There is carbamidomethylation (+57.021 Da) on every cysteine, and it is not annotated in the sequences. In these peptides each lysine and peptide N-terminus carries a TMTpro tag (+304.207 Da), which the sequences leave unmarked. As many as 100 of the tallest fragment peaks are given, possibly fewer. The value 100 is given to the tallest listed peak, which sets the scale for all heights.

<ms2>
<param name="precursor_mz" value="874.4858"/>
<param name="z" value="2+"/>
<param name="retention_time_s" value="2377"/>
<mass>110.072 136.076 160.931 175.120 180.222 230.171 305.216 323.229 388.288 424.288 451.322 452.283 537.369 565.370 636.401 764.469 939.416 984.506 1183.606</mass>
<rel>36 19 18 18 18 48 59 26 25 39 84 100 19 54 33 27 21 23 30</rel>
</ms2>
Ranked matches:
1. FLAQGTMEDK 99%
Modifications: only the fixed ones | Formula: C65[13C]14H128N14[15N]4O23S | Error: +5.7 ppm | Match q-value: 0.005 | From protein: Transcriptional regulator ATRX (Atrx, Q61687) | Residues: 2148-2157 | Organism: Mus musculus
Fragment matches:
451.322: y1
984.506: y6
1183.606: y8
452.283: b1
565.370: b2
636.401: b3
764.469: b4
424.288: a1
537.369: a2
305.216: tag ion

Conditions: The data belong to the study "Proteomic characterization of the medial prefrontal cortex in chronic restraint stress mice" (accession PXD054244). Origin (species): Mus musculus. Cleavage enzyme: trypsin. Which instrument? Orbitrap Fusion Lumos.